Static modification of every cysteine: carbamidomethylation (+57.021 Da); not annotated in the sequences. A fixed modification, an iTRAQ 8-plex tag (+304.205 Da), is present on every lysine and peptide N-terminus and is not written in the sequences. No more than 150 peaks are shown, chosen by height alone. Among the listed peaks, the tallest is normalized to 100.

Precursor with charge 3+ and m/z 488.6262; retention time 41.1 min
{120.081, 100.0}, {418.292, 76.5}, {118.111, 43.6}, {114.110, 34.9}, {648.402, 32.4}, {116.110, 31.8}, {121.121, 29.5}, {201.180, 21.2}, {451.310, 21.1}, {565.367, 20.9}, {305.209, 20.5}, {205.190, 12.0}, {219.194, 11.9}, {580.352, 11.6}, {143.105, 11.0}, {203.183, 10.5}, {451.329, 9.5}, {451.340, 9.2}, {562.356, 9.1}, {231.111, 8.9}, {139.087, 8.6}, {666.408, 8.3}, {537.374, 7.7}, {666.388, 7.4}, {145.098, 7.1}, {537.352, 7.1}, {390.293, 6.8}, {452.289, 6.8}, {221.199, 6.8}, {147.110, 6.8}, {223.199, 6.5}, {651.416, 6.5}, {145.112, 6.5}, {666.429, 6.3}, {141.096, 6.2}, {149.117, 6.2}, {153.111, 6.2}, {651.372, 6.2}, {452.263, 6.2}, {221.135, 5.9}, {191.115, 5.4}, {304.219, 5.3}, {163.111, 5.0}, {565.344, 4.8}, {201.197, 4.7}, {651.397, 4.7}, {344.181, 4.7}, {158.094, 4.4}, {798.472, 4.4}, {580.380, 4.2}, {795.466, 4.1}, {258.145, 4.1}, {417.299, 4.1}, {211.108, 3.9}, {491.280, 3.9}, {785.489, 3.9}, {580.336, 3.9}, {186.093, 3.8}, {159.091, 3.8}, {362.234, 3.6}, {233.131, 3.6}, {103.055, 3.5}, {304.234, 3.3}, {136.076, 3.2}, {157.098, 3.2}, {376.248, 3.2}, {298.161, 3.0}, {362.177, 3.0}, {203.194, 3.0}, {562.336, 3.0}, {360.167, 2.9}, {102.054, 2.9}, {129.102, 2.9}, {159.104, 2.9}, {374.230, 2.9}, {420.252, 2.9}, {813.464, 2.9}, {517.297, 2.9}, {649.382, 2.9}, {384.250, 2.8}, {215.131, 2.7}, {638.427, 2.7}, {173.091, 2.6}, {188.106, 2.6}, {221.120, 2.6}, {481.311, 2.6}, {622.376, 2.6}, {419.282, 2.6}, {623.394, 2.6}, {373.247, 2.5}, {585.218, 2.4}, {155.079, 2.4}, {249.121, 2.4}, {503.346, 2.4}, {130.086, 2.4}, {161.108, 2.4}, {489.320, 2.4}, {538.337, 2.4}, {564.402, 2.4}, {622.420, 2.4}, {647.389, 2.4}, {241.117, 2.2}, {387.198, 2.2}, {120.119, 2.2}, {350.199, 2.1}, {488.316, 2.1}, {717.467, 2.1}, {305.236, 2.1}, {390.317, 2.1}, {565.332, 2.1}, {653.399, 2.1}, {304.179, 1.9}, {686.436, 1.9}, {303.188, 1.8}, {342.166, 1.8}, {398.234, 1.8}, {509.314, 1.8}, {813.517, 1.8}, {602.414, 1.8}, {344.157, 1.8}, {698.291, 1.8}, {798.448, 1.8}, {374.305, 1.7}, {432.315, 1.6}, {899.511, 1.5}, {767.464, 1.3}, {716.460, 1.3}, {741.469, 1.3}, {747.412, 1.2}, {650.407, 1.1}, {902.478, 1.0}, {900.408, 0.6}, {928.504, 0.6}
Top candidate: IFTFAEK
Assignment confidence: 99%
Modified residues: only the fixed ones; Formula: C56[13C]14H110N14[15N]2O17; Monoisotopic mass: 1462.8645 Da; Share of listed intensity explained: 41%; Cleavages seen: 6 of 6; Protein: Tyrosine--tRNA ligase (YARS1, A0ABI8AN20); Location: 227-233
Matched peaks:
imm. E: 102.054
reporter ion: 114.110
reporter ion: 116.110
reporter ion: 118.111
reporter ion: 120.119
reporter ion: 121.121
whole tag: 305.209
a1: 390.293
b1: 418.292
y1: 451.310
a2: 537.374
y2-H2O: 562.356
b2: 565.367
y2: 580.352
a3: 638.427
b3-H2O: 648.402
y3: 651.397
b3: 666.408
b4-H2O: 795.466
y4: 798.472
b4: 813.464
y5: 899.511

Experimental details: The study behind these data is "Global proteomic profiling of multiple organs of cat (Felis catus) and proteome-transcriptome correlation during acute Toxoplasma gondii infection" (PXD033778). organism=Felis catus. Recorded for this sample: time: 7 days post-infection. The digest was prepared with trypsin. What were the spectra measured on? TripleTOF 5600.